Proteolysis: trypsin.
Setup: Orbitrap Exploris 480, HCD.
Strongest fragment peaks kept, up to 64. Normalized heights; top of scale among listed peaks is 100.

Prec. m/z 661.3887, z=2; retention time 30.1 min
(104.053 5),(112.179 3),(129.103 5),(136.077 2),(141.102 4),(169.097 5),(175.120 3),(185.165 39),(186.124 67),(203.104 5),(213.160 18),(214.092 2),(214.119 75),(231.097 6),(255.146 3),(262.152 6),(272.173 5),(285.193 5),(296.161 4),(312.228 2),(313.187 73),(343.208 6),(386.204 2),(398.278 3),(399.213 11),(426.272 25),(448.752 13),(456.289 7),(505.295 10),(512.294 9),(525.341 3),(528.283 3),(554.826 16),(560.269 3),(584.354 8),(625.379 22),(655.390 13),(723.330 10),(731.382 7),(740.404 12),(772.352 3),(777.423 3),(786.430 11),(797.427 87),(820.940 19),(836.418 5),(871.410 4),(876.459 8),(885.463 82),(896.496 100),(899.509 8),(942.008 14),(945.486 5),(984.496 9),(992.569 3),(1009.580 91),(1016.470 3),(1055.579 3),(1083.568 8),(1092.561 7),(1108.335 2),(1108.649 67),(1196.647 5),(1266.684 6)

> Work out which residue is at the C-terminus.
Arginine, symbol R.

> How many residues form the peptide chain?
A total of 12 residues.

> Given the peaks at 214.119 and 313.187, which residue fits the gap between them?
The difference is 99.068, which corresponds to valine (V), residue mass 99.068.

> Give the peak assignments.
175.120: y1+
186.124: a2+
214.119: b2+
262.152: y2+
285.193: a3+
296.161: b3-NH3+
312.228: VVI internal
313.187: b3+
398.278: a4+
399.213: y3+
426.272: b4+
448.752: y8++
505.295: y9++
512.294: y4+
525.341: b5+
554.826: y10++
625.379: y5+
740.404: y6+
797.427: y7+
896.496: y8+
1009.580: y9+
1108.649: y10+

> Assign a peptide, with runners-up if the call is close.
NVVIVGDILHSR (high, 90%)
Apparently also in the isolation window: VIESMRPNGVLMAQIAPR, charge 3, m/z 661.36; its peaks: b2+ 213.160, y2+ 272.173, y3+ 343.208, y5+ 584.354, y6+ 655.390, y7+ 786.430, y8+ 899.509, b9+ 984.496, b10+ 1083.568, b11+ 1196.647